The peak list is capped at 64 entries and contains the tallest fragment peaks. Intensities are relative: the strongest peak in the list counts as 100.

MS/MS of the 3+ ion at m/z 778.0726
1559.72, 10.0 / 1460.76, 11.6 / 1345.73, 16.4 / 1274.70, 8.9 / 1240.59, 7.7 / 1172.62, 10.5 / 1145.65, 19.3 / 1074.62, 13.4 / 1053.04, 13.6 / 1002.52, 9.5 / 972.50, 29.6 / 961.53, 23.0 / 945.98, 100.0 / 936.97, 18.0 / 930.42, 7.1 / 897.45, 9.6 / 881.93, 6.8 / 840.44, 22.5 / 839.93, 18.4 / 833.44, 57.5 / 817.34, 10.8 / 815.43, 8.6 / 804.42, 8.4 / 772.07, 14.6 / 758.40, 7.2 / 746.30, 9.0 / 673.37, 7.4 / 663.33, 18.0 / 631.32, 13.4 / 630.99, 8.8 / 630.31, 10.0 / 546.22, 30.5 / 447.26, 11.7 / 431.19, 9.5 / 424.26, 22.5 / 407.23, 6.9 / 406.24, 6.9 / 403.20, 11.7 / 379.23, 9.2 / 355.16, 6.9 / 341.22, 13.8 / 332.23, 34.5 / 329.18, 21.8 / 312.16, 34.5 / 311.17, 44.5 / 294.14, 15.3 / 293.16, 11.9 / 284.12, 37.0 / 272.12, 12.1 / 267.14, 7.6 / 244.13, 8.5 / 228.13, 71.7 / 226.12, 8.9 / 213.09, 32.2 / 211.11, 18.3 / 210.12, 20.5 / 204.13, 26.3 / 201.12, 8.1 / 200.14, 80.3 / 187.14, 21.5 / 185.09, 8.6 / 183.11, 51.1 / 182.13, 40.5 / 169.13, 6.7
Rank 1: QVTLPDAFDAEALKGLSEDKGK [0.99]
Modified residues: none; Elemental formula: C102H166N26O36; Share of listed intensity explained: 78%; Bonds covered: 17 of 21; From protein: Exported protein (VSAL_I1069, B6EIW0); Residues: 235-256; Protein's organism: Aliivibrio salmonicida; Observed mass: 2331.196 Da; Residues whose order the peaks leave open: Q1-V2, G15-L16, S17-E18, G21-K22
Ion assignments:
y18(2+)	945.98
a2	200.14
b2	228.13
y8	833.44
internal VT-18	183.11
b3-18	311.17
internal PDA	284.12
y3	332.23
b3-17	312.16
internal PD	213.09
internal PDAFD	546.22
y2	204.13
y9	961.53
b4-18	424.26
y16(2+)+i	840.44
b3	329.18
b2-18	210.12
y11	1145.65
y16(2+)	839.93
b2-17	211.11
y6	663.33
y18-18(2+)	936.97
y13	1345.73
precursor-18(3+)	772.07
y20(2+)	1053.04
y10	1074.62
internal AEA	272.12
y4	447.26
y14	1460.76
y17(2+)	897.45
internal PDAF	431.19
y19(2+)	1002.52
y12	1274.70
y8-18	815.43
internal PD-28	185.09
internal DK	244.13
y15(2+)	804.42
internal VT	201.12
b12-18	1240.59
y13(2+)	673.37
y7-18	758.40

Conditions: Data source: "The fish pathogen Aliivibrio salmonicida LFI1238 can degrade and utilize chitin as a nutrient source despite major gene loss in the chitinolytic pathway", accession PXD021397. The analysed material came from Aliivibrio salmonicida LFI1238. Protease used: trypsin. The fragmentation method was HCD, and the measurements were made on Q Exactive.